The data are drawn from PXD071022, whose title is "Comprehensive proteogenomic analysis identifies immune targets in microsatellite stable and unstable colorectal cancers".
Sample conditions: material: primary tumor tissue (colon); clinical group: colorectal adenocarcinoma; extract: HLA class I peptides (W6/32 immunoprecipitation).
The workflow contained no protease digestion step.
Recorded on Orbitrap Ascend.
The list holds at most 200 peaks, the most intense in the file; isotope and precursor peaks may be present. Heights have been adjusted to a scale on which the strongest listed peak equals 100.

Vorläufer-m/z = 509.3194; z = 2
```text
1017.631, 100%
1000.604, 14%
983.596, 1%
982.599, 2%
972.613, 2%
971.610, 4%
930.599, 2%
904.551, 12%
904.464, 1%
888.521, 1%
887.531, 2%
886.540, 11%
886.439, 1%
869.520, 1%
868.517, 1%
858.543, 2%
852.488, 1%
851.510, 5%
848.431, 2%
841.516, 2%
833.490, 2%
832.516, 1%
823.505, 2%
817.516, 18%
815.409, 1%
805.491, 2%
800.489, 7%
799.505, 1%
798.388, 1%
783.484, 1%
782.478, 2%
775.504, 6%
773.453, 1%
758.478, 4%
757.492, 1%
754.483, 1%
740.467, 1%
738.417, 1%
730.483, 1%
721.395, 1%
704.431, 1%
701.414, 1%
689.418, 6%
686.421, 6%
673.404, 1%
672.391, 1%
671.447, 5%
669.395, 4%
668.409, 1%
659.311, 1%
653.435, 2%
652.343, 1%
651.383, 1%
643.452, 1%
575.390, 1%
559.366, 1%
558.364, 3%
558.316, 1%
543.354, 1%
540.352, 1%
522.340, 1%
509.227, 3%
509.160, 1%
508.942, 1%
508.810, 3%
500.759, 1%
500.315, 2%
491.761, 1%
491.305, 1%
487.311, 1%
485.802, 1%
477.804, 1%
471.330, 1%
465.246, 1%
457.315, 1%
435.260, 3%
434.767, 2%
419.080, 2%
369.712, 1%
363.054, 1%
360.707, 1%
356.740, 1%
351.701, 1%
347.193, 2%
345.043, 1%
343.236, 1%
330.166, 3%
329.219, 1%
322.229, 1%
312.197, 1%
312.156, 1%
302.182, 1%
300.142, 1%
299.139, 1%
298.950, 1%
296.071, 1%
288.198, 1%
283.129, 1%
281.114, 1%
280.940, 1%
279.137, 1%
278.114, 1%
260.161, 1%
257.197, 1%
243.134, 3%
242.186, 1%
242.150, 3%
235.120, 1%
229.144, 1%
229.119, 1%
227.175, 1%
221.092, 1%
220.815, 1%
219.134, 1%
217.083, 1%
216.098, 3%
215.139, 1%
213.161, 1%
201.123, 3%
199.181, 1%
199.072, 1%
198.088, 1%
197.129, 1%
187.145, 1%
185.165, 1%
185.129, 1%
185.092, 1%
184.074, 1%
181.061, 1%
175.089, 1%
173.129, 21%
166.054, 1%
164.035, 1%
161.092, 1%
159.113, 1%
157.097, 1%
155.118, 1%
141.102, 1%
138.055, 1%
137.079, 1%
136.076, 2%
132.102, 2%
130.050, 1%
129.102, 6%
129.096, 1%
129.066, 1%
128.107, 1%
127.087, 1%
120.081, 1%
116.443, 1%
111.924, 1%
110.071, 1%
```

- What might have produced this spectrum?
  1) SLKKTISQI (confident)

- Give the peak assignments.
  132.102	y1
260.161	y2
347.193	y3
689.418	y6
817.516	y7
930.599	y8
201.123	b2
329.219	b3
457.315	b4
558.364	b5
671.447	b6
758.478	b7
886.540	b8
242.150	y2-H2O
243.134	y2-NH3
330.166	y3-NH3
672.391	y6-NH3
799.505	y7-H2O
800.489	y7-NH3
540.352	b5-H2O
653.435	b6-H2O
740.467	b7-H2O
434.767	b8-H2O++
435.260	b8-NH3++
173.129	a2
643.452	a6
730.483	a7
858.543	a8
500.315	precursor-H2O++
1017.631	precursor
343.236	internal KTI
471.330	internal LKKT
559.366	b5 isotope

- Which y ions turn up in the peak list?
  y1, y2, y3, y6, y7 and y8.

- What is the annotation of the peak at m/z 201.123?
  That peak, m/z 201.123, is b2: the first 2 residues (SL), charge 1+.

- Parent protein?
  La-related protein 7 (LARP7, Q4G0J3), residues 401 to 409.

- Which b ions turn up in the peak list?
  b2, b3, b4, b5, b6, b7 and b8.